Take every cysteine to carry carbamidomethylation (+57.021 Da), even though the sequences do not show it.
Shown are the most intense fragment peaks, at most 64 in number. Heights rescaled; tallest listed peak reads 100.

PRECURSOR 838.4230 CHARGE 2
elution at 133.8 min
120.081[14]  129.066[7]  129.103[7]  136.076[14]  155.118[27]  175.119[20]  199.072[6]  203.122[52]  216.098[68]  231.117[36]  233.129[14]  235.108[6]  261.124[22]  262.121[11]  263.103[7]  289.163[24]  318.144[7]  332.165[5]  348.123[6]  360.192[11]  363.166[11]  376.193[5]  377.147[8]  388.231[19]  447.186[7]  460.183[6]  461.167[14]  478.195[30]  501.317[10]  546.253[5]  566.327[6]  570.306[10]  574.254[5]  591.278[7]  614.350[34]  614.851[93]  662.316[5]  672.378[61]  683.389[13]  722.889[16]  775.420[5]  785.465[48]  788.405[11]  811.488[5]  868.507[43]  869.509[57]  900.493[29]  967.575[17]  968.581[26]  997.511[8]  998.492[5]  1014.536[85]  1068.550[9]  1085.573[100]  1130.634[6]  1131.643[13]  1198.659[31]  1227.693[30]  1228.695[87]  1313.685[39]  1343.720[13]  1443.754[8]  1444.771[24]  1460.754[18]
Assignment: TNFDLANDLGNLVNR
Estimated confidence: high, 99%
Mods: none | Elemental formula: C71H114N22O25 | Cleavages seen: 12 of 14 | Stretches of unproven order: T1-N2, G10-N11
Assigned peaks:
120.08 → imm(F)
175.12 → y1
199.07 → b2-NH3
216.10 → b2
235.11 → int. FD-CO
262.12 → int. NF
263.10 → int. FD
289.16 → y2
363.17 → b3
377.15 → int. NFD
388.23 → y3
460.18 → b4-H2O
461.17 → b4-NH3
478.20 → b4
501.32 → y4
574.25 → b5-NH3
591.28 → b5
662.32 → b6
672.38 → y6
785.47 → y7
900.49 → y8
997.51 → y9-NH3
1014.54 → y9
1068.55 → y10-NH3
1085.57 → y10
1198.66 → y11
1313.69 → y12
1460.75 → y13
Probably co-isolated: VMTDPYVGKLTFFR (2+), giving b2 231.12, b3 332.17, y4 570.31, y5 683.39, y6 811.49, y7 868.51, y8 967.58, y9 1130.63, y10 1227.69

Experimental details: Taxonomy: Staphylococcus aureus. The study examines how the atypical small RNA RsaC of Staphylococcus aureus controls the oxidative stress response, manganese import and nutritional immunity. Label-free proteomics compared cytoplasmic proteins of tested strains grown for 6 h in BHI or in manganese-depleted (chelex-treated) BHI with or without added MnCl2. Experimental condition: material: cytoplasmic proteins; method: label-free nanoLC-MS/MS. Proteins were digested with trypsin.